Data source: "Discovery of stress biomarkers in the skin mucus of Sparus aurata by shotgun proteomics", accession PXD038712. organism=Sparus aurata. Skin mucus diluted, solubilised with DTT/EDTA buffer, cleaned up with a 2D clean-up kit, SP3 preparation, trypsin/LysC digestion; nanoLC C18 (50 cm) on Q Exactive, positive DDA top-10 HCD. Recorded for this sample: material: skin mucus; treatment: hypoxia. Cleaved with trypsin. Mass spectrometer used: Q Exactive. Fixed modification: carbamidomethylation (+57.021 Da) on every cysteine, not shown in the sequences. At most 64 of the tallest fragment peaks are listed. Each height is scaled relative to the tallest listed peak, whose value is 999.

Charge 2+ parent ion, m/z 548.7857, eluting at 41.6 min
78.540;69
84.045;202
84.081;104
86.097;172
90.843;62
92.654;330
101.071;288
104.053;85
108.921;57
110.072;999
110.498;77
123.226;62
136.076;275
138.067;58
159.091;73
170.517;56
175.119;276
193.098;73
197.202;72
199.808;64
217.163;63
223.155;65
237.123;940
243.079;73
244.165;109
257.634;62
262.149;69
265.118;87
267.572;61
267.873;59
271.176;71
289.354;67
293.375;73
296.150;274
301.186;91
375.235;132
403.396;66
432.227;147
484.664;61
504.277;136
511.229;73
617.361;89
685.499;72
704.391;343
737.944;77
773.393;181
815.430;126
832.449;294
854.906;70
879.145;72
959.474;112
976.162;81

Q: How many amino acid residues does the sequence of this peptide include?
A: It has 9 residues.

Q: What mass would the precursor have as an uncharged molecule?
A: In daltons, 1095.557, from (m/z − 1.00728) × 2.

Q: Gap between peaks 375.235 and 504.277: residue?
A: The gap equals 129.042 and corresponds to glutamate (E), which has a residue mass of 129.043.

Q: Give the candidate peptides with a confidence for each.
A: TYQSLEISR
Estimated confidence: 0.99

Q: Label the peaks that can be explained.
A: 84.045 [immonium E-H2O] | 86.097 [immonium L/I] | 101.071 [immonium Q] | 136.076 [immonium Y] | 175.119 [y1] | 237.123 [a2] | 262.149 [y2] | 265.118 [b2] | 375.235 [y3] | 504.277 [y4] | 617.361 [y5] | 704.391 [y6] | 815.430 [y7-NH3] | 832.449 [y7]
Probably co-isolated: HWGGNIMGPK, 2+, precursor 548.77. Ions: 244.165 [y2] | 301.186 [y3] | 432.227 [y4] | 773.393 [y8] | 959.474 [y9]